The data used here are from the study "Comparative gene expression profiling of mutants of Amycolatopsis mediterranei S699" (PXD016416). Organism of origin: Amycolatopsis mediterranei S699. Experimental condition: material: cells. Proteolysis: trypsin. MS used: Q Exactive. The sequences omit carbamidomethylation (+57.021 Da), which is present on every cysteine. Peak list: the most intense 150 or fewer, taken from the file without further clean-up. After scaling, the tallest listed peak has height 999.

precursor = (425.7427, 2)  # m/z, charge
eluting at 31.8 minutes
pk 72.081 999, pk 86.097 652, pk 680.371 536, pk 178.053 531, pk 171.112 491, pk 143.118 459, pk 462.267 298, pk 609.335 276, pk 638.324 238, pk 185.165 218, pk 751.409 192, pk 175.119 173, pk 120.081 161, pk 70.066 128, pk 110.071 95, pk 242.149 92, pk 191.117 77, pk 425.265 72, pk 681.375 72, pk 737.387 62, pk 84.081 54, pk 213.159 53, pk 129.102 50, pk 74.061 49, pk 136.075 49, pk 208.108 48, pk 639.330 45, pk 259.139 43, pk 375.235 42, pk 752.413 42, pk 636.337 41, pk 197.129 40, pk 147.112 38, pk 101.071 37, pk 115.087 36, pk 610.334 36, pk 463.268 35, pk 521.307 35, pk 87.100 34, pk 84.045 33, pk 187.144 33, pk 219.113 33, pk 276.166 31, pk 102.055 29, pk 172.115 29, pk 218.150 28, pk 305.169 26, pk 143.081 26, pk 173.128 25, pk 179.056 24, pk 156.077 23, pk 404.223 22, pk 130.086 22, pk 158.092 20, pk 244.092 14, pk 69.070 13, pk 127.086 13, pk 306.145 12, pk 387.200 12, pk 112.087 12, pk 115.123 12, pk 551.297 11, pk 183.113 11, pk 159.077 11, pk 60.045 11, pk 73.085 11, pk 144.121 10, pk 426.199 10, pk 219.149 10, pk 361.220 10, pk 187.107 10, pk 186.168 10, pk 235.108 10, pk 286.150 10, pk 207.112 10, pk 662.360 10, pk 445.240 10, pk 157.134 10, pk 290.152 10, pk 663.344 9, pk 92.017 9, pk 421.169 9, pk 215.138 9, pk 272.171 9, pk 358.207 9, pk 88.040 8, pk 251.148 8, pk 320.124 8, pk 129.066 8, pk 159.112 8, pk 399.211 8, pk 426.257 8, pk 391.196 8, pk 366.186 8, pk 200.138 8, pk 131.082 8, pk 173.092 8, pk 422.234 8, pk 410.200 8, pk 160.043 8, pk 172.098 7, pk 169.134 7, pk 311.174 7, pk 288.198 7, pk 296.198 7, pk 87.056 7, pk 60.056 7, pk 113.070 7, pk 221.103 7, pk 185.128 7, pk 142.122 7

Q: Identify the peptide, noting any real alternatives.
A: VAAFSVTR
Reliability: almost certain, 99%

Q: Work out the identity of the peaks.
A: Imm-S 60.045 | Imm-V 72.081 | Imm-V iso1 73.085 | Imm-T 74.061 | Imm-R-NH3 112.087 | AA-CO internal 115.087 | Imm-F 120.081 | AA internal 143.081 | a2 143.118 | a2 iso1 144.121 | y1-NH3 158.092 | SV-CO internal 159.112 | b2 171.112 | b2 iso1 172.115 | y1 175.119 | SV internal 187.107 | AF-CO internal 191.117 | FS-CO internal 207.112 | AF internal 219.113 | FS internal 235.108 | b3 242.149 | y2-NH3 259.139 | y2 276.166 | AAF internal 290.152 | y5²⁺ 305.169 | AFS internal 306.145 | y3-NH3 358.207 | y3 375.235 | y4-NH3 445.240 | y4 462.267 | y4 iso1 463.268 | y5 609.335 | y5 iso1 610.334 | y6-H2O 662.360 | y6-NH3 663.344 | y6 680.371 | y6 iso1 681.375 | y7 751.409 | y7 iso1 752.413

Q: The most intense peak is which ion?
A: Assignment for m/z 72.081: Imm-V, i.e. the immonium ion of valine.